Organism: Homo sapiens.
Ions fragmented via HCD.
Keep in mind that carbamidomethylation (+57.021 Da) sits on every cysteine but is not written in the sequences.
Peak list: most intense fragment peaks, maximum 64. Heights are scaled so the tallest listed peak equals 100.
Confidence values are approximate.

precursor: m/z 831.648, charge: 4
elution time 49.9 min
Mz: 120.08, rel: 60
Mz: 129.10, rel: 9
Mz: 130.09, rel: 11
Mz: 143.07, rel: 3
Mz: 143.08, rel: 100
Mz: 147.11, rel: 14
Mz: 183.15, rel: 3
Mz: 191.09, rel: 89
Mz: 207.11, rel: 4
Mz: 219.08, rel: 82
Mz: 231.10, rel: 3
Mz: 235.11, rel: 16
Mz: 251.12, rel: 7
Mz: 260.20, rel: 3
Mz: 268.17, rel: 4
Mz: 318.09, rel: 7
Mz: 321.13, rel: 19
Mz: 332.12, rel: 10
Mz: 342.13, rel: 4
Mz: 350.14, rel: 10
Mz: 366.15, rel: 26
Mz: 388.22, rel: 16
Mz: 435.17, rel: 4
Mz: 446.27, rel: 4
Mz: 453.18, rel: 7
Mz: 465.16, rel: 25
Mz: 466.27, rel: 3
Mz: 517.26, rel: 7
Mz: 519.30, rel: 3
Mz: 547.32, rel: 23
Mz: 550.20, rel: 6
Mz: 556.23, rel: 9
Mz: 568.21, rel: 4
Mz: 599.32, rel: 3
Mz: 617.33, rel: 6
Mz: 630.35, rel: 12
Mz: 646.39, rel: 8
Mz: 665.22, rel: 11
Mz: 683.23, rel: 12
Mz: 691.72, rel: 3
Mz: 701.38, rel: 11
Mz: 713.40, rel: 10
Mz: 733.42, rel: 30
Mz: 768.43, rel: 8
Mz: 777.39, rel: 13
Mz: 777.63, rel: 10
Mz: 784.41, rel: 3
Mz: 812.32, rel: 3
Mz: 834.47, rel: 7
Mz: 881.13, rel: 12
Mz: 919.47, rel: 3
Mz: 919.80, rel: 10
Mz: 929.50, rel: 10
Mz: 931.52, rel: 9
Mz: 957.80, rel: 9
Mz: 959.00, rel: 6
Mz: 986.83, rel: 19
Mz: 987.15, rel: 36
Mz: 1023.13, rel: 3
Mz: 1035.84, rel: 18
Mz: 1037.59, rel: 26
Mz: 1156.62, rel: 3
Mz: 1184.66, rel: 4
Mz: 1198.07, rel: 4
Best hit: SMFSDDFGSFMRPHSEPLAFPARPGGAGNIK, 90%
PTMs: none
Elemental formula: C148H219N41O43S2
Calculated mass: 3322.5652 Da
Taxon: Homo sapiens
Fragment matches: {"147.11": "y1", "260.20": "y2", "713.40": "y8", "1037.59": "y11", "519.30": "y11 2+", "1184.66": "y12", "733.42": "y15 2+", "881.13": "y25 3+", "919.47": "y26 3+", "957.80": "y27 3+", "1035.84": "y29 3+", "219.08": "b2", "366.15": "b3", "453.18": "b4", "568.21": "b5", "683.23": "b6", "129.10": "y1-H2O", "130.09": "y1-NH3", "599.32": "y7-NH3", "435.17": "b4-H2O", "550.20": "b5-H2O", "665.22": "b6-H2O", "191.09": "a2", "207.11": "int. FS-CO", "235.11": "int. FS", "318.09": "int. SDD", "332.12": "int. FSD-H2O", "350.14": "int. FSD", "465.16": "int. FSDD", "120.08": "immonium F", "919.80": "y26 3+ M+1"}